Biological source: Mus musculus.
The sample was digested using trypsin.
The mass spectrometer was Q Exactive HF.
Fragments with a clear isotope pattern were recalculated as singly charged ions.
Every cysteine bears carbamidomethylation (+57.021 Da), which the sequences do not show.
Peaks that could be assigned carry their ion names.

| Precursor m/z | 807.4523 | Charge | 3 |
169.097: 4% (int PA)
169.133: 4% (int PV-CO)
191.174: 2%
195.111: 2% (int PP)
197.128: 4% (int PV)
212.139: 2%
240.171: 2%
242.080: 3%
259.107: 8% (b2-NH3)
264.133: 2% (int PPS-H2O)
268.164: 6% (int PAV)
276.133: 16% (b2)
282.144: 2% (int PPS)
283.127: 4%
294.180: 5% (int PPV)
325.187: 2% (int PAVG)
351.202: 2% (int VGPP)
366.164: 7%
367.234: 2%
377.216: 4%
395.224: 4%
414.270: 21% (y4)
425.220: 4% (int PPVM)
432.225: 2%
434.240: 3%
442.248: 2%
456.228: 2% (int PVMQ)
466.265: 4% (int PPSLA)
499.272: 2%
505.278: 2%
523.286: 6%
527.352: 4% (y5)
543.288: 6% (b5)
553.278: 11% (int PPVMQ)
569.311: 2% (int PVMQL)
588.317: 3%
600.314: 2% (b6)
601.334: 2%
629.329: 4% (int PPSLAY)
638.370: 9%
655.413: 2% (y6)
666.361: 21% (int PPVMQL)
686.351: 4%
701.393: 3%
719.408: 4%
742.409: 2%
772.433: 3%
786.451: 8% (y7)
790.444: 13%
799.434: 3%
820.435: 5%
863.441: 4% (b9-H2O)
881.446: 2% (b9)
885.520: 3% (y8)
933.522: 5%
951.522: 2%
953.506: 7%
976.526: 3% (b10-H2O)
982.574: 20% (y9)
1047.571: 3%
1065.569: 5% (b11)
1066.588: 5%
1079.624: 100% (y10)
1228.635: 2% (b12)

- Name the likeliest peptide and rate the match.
  FQPAVGPPSLAYLPPVMQLPGLK
Confidence in the match: confident

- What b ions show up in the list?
  b2, b5, b6, b9, b11 and b12.

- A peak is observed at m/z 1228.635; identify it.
  The peak at m/z 1228.635 is assigned to b12, which represents the first 12 residues (FQPAVGPPSLAY), charge 1+.

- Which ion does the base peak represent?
  Ion: y10. m/z: 1079.624. Corresponds to the last 10 residues (PPVMQLPGLK), charge 1+.